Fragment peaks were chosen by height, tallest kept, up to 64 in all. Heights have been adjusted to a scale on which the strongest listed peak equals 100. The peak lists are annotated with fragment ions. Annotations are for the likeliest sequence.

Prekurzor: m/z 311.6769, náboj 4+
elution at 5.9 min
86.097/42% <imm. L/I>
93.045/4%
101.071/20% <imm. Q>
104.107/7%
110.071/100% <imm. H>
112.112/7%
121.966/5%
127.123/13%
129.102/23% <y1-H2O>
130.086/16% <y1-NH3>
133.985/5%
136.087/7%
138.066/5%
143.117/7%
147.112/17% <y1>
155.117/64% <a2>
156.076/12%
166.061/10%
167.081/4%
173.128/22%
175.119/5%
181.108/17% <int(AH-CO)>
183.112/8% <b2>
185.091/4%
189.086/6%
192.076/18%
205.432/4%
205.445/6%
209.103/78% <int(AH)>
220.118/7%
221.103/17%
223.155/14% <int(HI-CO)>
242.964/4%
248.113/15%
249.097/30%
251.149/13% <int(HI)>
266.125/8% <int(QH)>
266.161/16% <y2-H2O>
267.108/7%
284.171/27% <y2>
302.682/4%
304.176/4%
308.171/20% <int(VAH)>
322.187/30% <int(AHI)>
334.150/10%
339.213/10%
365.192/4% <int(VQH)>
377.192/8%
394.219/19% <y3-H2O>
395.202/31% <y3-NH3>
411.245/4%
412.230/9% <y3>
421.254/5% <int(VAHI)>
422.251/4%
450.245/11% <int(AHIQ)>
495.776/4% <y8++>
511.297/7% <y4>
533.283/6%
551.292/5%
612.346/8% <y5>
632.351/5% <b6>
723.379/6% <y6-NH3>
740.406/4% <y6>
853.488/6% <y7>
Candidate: T(-h2o)VAHIQTVQHK, probability 85%
Elemental formula: C55H90N18O15
Calculated monoisotopic mass: 1242.6833 Da
Mass error: -3.9 ppm
Share of listed intensity explained: 69%
Cleavages seen: 9 of 10
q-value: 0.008
Protein's organism: Mus musculus
Observed mass: 1242.678 Da

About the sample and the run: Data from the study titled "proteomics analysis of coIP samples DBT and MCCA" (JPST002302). The sample was prepared from Mus musculus. Sample conditions: treatment: anti-MCCA antibody pull-down. Enzymatic digestion was performed using trypsin. Spectra were acquired by HCD fragmentation; the instrument was Q Exactive.